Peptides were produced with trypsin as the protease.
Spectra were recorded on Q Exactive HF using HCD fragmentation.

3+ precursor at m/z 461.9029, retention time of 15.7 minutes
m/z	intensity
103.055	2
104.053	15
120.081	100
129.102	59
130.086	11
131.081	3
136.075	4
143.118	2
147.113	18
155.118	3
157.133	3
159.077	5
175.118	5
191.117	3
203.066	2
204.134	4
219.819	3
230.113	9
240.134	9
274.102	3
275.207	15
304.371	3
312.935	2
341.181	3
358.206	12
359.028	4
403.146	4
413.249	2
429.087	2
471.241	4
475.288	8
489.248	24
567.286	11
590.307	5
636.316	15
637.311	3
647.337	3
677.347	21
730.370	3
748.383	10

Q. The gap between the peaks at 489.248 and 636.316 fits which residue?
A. Gap: 147.068 | Match: phenylalanine (F) | Residue mass: 147.068

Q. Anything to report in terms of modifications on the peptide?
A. No, nothing to report.

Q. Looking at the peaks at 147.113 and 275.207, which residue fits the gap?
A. The separation is 128.094, consistent with lysine (K) at residue mass 128.095.

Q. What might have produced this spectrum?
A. KSAAMFASDAEKK
Certainty: firm, 99%

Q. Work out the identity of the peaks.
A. 147.113 y1, 275.207 y2, 475.288 y4, 590.307 y5, 677.347 y6, 748.383 y7, 358.206 b4, 489.248 b5, 636.316 b6, 129.102 y1-H2O, 130.086 y1-NH3, 730.370 y7-H2O, 341.181 b4-NH3, 471.241 b5-H2O, 131.081 int SA-CO, 159.077 int SA, 203.066 int SD, 230.113 int SAA, 274.102 int ASD, 403.146 int SDAE, 104.053 immonium M, 120.081 immonium F

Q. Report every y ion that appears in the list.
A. y1, y2, y4, y5, y6 and y7.

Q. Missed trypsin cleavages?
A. Yes, 2: after K1 and K12.